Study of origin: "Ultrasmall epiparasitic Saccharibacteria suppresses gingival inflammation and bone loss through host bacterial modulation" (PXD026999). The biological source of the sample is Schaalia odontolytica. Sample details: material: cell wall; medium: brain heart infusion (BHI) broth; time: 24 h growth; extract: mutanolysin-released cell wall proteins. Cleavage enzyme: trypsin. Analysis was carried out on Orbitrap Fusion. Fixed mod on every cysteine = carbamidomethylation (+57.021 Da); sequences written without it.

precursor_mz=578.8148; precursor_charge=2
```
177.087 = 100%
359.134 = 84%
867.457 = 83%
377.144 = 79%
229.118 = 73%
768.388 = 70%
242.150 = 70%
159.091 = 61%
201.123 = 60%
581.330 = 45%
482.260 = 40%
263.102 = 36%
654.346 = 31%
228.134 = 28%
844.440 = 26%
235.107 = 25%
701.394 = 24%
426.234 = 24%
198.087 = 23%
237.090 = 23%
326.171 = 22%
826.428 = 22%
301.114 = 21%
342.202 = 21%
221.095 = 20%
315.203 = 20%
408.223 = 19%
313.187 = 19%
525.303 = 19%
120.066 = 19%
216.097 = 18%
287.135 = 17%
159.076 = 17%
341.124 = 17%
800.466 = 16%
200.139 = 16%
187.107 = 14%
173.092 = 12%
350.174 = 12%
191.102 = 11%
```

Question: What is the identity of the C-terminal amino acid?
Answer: It is alanine (A).

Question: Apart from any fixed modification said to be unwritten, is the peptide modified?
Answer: No, there is none to report.

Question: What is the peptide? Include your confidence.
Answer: ASGAPIDGVVISA (confidence 99%)

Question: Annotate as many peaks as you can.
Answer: 177.087 y2, 867.457 b10, 768.388 b9, 581.330 int(PIDGVV), 482.260 int(PIDGV), 198.087 b3-18, 326.171 int(PID), 216.097 b3, 287.135 b4, 159.076 b2

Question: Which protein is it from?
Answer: ACP S-malonyltransferase (APY09_06880, A0A0V8RSX2), residues 480 to 492; number of other genes with the same peptide: 2.

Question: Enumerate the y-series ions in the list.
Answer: y2.